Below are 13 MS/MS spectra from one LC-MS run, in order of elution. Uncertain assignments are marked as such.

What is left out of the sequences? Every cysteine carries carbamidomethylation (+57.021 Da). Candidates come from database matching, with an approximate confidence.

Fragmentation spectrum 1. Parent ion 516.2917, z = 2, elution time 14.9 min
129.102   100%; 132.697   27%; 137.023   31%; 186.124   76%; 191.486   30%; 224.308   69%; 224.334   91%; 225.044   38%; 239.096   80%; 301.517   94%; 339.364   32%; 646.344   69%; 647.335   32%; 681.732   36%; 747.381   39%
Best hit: KEKAEVAEK
Match confidence: 0.60
Peak assignments:
129.102 y1-H2O
646.344 y6

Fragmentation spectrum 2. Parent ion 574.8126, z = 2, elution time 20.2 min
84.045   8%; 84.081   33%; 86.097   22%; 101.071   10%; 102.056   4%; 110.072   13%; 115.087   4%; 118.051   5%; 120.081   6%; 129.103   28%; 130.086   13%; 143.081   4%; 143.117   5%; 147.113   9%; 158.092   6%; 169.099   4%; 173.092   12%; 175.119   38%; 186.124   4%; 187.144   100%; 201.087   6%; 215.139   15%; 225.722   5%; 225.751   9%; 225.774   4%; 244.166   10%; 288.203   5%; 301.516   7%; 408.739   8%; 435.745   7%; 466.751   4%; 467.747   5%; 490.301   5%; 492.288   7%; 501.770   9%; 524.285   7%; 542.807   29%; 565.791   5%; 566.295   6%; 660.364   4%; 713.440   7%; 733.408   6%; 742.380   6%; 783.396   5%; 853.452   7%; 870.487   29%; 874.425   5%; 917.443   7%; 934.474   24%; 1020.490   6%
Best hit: unassigned

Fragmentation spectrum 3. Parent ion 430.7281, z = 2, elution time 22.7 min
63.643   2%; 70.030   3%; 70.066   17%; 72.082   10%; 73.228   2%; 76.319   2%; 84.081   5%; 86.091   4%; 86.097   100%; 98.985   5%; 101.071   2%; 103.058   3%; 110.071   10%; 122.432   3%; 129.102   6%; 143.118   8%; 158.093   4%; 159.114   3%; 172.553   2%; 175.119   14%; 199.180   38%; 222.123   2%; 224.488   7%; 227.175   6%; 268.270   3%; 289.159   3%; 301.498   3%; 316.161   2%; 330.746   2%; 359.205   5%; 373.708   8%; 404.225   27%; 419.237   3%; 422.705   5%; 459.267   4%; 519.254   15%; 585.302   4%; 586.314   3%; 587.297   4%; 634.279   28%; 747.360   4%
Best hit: LLDDAGTR
Match confidence: 0.90
Modifications: none
Peak assignments:
86.097 imm(L/I)
199.180 a2
634.279 y6
404.225 y4
519.254 y5
175.119 y1
227.175 b2
747.360 y7
158.093 y1-NH3
316.161 y3-NH3

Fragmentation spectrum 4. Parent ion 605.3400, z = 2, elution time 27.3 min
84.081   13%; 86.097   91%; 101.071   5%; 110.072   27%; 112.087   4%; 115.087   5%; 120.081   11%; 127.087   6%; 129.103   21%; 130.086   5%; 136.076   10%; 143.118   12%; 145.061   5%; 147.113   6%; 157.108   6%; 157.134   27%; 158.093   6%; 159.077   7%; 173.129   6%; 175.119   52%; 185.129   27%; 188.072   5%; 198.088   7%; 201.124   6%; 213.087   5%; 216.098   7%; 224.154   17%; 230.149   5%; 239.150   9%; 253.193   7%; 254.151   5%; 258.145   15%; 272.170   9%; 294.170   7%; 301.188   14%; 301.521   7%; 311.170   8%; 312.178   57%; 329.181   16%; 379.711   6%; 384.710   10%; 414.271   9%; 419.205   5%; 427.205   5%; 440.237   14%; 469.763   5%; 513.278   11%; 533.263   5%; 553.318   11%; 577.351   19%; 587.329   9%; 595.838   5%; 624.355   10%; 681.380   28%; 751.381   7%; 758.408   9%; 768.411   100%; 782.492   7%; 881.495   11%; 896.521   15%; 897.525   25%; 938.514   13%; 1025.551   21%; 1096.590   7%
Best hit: LAESLREVHR
Match confidence: 0.65
Peak assignments:
86.097 imm(L/I)
312.178 y2
175.119 y1
185.129 b2
157.134 a2
110.072 imm(H)
1025.551 y8
513.278 y8++
294.170 y2-H2O
1096.590 y9
157.108 y1-H2O
158.093 y1-NH3
112.087 imm(R-NH3)

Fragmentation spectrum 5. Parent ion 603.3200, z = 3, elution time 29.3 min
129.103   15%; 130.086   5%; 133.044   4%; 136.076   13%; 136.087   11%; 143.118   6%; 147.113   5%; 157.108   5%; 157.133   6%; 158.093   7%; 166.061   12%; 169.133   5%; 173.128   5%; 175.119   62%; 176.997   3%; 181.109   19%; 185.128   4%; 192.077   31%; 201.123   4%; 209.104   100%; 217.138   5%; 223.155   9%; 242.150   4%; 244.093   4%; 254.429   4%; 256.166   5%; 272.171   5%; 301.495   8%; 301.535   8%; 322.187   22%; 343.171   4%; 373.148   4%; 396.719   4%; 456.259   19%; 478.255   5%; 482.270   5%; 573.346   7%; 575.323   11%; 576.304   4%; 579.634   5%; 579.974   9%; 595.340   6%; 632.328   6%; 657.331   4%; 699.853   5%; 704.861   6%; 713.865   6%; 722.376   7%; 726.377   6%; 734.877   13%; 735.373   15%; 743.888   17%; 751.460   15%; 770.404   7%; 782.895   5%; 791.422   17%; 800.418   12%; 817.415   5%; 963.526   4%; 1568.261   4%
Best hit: AHIAALEEERDRIER
Match confidence: 0.70
Peak assignments:
209.104 b2
175.119 y1
322.187 b3
181.109 a2
743.888 y12++
791.422 y13-H2O++
735.373 y12-NH3++
734.877 y12-H2O++
158.093 y1-NH3
573.346 y4
157.133 int IA-CO
157.108 y1-H2O
817.415 b14++
478.255 y7-H2O++
256.166 int IAA
699.853 y11-NH3++
185.128 int IA

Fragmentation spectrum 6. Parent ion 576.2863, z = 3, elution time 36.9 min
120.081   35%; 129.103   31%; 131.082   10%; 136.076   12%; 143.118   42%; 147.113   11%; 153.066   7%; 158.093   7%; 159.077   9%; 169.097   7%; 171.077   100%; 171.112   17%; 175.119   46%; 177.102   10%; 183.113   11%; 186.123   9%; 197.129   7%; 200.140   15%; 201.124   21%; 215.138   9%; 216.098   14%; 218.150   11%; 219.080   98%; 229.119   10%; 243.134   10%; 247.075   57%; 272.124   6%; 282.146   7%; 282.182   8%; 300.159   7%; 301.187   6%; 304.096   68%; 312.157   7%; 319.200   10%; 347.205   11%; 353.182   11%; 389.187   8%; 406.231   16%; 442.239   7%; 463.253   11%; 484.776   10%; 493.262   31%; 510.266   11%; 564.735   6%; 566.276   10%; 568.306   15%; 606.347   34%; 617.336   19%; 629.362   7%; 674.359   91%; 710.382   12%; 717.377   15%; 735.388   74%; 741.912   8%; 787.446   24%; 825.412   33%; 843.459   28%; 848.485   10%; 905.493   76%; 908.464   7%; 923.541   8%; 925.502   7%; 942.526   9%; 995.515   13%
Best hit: unassigned

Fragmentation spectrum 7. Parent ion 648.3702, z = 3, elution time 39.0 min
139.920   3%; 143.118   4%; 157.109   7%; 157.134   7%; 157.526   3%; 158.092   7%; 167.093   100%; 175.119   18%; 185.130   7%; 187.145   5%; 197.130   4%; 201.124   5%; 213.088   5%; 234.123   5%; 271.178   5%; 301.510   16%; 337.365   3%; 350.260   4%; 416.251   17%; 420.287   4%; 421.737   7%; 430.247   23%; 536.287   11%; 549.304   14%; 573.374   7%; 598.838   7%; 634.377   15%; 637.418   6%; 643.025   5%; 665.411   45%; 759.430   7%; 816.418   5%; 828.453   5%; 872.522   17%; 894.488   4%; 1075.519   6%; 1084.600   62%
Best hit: no peptide assigned

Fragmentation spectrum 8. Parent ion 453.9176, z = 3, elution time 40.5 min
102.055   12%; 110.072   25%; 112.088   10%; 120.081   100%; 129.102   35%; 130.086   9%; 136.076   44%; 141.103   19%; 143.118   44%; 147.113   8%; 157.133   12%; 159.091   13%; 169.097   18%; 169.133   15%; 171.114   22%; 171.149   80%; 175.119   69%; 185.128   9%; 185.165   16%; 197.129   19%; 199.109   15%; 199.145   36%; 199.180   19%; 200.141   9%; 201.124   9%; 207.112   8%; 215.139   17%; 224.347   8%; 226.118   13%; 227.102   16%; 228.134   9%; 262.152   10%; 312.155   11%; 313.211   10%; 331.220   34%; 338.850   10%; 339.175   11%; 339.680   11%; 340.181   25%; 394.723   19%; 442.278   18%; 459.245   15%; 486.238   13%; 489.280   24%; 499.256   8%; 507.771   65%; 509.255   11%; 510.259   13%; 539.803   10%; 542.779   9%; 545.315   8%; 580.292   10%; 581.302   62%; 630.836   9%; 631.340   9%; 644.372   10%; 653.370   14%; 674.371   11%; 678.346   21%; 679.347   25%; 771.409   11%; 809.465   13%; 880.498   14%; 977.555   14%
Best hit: VVFPELTQDRR
Match confidence: 0.95
Modifications: none | Taxon: Streptomyces peucetius
Peak assignments:
120.081 imm(F)
171.149 a2
175.119 y1
507.771 y8++
581.302 y9++
199.145 b2
331.220 y2
394.723 y6++
459.245 y7++
102.055 imm(E)
771.409 y6-NH3
112.088 imm(R-NH3)
338.850 y8+++
313.211 y2-H2O
631.340 y10++ isotope
630.836 y10++
499.256 y8-NH3++
Likely interfering peptide: VAITPAGVHELVR [z=3] - b2 171.114, y5 653.370, y7 809.465, y8 880.498, y9 977.555

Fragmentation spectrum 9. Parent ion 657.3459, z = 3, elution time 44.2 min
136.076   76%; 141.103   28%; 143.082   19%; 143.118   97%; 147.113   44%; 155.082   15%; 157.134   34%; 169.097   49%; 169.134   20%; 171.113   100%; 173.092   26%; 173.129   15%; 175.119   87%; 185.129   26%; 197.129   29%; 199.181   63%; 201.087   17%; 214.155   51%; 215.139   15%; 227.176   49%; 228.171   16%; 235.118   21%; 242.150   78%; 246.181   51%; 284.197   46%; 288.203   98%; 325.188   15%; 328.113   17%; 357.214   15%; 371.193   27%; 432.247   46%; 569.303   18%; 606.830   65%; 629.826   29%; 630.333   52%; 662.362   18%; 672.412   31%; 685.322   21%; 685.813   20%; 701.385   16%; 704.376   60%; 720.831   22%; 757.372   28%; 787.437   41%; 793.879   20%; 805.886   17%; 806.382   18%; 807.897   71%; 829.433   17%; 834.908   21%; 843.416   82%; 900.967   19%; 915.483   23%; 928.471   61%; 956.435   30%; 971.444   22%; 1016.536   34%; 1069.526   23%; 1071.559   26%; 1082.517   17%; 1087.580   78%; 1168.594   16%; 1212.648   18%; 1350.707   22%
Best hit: unknown

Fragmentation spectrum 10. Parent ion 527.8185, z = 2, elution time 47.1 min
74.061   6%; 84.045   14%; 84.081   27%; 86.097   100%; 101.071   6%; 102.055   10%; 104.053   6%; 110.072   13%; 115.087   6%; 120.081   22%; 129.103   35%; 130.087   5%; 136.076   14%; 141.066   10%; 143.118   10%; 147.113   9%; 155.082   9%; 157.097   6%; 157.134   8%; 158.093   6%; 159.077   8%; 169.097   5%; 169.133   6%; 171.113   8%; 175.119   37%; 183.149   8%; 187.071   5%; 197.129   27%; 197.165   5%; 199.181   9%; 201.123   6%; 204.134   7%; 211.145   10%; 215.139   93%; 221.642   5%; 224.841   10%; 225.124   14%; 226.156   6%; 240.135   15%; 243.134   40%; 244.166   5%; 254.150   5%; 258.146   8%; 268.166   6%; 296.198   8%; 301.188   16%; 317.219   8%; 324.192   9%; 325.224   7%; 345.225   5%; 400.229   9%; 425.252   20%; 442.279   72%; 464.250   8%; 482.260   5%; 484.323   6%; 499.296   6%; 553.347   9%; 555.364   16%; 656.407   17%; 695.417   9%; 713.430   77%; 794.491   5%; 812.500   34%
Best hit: ELVGTLPGLR
Match confidence: 0.99
Modifications: none
Peak assignments:
86.097 imm(L/I)
215.139 a2
713.430 y7
442.279 y4
243.134 b2
175.119 y1
129.103 int VG-CO
812.500 y8
425.252 y4-NH3
656.407 y6
555.364 y5
240.135 int VGT-H2O
84.045 imm(E-H2O)
225.124 b2-H2O
141.066 int GT-H2O
102.055 a1
143.118 int GL-CO
211.145 int LP
695.417 y7-H2O
324.192 b3-H2O
155.082 int PG
183.149 int LP-CO
159.077 int GT
258.146 int VGT
171.113 int GL
74.061 imm(T)
157.097 int VG
268.166 int LPG
158.093 y1-NH3
794.491 y8-H2O
345.225 y3
482.260 b5-H2O

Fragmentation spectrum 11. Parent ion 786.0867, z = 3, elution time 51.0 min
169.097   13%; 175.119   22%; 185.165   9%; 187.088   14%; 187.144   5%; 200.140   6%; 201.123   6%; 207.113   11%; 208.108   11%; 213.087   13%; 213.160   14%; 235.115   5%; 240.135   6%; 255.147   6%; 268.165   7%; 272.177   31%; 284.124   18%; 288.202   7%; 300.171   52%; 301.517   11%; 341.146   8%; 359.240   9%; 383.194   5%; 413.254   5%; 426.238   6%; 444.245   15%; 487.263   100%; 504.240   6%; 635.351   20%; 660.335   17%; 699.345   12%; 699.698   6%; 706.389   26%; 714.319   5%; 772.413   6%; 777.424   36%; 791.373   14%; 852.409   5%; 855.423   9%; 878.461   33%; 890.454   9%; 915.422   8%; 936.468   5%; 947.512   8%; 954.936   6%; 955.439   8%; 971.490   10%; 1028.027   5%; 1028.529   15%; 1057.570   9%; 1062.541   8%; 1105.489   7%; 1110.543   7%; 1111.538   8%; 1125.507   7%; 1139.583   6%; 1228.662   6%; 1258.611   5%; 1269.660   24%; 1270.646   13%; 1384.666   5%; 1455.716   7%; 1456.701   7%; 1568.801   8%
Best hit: no confident match
Seems to contain ions of: AYWSPHPEHPKAYGESAPADGLAAFEALR [z=4] - y1 175.119, y2 288.202, y3 359.240, y5 635.351, y6 706.389, y7 777.424, b9 1105.489

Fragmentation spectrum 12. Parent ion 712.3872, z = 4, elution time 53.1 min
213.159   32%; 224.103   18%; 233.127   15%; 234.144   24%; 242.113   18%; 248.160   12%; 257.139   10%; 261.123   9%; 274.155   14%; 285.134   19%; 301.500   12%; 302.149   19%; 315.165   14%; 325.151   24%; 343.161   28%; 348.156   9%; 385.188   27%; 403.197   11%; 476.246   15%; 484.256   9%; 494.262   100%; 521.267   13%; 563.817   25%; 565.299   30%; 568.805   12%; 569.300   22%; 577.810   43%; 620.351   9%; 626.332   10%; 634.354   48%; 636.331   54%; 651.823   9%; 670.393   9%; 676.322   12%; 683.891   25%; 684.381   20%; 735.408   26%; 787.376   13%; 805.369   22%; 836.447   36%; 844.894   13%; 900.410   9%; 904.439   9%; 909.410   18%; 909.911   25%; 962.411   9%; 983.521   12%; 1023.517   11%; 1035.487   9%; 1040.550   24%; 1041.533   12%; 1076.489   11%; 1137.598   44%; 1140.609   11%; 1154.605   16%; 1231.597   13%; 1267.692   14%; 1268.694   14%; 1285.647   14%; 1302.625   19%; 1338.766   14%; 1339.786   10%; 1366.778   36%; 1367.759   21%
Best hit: unidentified

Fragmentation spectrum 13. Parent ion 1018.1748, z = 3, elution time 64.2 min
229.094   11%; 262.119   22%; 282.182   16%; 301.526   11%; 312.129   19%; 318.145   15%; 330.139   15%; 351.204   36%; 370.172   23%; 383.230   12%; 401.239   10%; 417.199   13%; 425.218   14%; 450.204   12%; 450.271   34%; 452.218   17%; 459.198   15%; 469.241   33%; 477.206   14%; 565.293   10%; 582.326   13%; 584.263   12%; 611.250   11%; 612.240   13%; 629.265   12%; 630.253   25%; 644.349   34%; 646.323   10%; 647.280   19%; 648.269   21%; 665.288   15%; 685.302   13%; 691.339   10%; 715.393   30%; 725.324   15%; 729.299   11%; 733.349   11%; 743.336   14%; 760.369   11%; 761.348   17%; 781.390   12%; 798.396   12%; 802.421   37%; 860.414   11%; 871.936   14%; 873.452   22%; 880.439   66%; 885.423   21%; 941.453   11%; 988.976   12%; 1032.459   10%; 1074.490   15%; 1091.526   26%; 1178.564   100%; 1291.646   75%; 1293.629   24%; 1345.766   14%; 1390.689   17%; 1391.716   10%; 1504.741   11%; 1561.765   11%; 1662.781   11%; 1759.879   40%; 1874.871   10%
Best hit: no peptide assigned

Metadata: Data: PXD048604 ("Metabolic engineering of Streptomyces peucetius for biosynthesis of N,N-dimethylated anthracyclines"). The biological material was derived from Streptomyces peucetius subsp. caesius. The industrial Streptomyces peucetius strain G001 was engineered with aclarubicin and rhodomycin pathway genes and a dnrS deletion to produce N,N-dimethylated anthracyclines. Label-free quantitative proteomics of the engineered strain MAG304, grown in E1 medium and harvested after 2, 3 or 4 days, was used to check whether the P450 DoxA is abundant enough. Enzymatic digestion was performed using trypsin. Fragmentation was carried out by HCD, with Q Exactive HF as the instrument.